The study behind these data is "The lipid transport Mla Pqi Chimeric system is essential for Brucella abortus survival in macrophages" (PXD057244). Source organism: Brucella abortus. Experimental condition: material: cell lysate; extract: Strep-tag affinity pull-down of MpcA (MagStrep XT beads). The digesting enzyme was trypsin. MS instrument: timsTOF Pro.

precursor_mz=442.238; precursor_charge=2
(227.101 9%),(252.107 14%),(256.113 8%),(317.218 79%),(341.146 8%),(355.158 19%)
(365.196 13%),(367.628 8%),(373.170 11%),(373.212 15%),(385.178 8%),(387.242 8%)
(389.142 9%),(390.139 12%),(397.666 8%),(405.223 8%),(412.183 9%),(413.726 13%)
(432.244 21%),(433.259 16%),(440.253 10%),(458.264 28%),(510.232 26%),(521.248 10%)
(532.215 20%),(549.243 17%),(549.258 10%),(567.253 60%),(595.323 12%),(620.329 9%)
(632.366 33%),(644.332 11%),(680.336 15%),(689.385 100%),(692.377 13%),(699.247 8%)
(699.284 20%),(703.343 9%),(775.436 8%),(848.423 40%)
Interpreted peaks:
317.218: y3 +IGK
432.244: y4 +D
632.366: y6 +LS
689.385: y7 +G
413.726: y8++ +H
252.107: b3 +GHG
365.196: b4 +L
567.253: b6 +SD
680.336: b7 +I
549.243: b6-H2O
373.170: int GLSD
Match: GHGLSDIGK
Assignment confidence: very high, 99%
PTMs: none
Formula: C37H62N12O13
Calculated mass: 882.4559 Da
Intensity explained: 50%
Backbone bonds with an ion: 7 of 8
Protein's organism: Brucella abortus
Measured neutral mass: 882.461 Da
Order not shown by the fragments: G8-K9